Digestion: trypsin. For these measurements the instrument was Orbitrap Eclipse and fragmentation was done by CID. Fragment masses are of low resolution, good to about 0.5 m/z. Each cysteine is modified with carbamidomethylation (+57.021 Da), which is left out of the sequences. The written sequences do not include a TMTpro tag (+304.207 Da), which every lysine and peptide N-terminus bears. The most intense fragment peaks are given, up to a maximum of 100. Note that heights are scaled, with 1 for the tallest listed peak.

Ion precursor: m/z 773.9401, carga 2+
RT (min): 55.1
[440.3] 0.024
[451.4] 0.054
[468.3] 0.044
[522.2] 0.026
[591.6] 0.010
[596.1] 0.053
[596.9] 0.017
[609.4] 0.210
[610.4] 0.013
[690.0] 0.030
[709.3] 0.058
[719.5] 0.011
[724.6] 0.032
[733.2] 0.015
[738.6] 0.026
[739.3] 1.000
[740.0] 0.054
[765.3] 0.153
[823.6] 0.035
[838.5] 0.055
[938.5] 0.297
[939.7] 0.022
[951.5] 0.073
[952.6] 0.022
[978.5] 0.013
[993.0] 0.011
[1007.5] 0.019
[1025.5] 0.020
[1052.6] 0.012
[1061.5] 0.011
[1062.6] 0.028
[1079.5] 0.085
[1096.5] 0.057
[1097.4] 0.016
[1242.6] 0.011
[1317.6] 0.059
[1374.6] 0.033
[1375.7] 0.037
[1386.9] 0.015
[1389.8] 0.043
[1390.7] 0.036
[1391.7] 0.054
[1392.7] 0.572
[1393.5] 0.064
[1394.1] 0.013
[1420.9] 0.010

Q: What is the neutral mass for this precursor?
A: 1545.866 Da, obtained as 2 × (m/z − 1.00728).

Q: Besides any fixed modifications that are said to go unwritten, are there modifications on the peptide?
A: Nope.

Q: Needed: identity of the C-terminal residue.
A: Lysine [K].

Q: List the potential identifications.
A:
  YSSPAAGSAK (confidence 0.98)

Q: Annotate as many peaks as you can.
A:
m/z 739.3: b4
m/z 938.5: b7
m/z 609.4: y3
m/z 1079.5: y9 or b9-NH3
m/z 1096.5: b9
m/z 451.4: y1
m/z 468.3: b1
m/z 1062.6: y9-NH3
m/z 440.3: a1
m/z 939.7: b7 M+1
m/z 1097.4: b9 M+1
m/z 610.4: y3 M+1
m/z 719.5: y5-H2O

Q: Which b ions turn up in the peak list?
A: b1, b4, b7 and b9.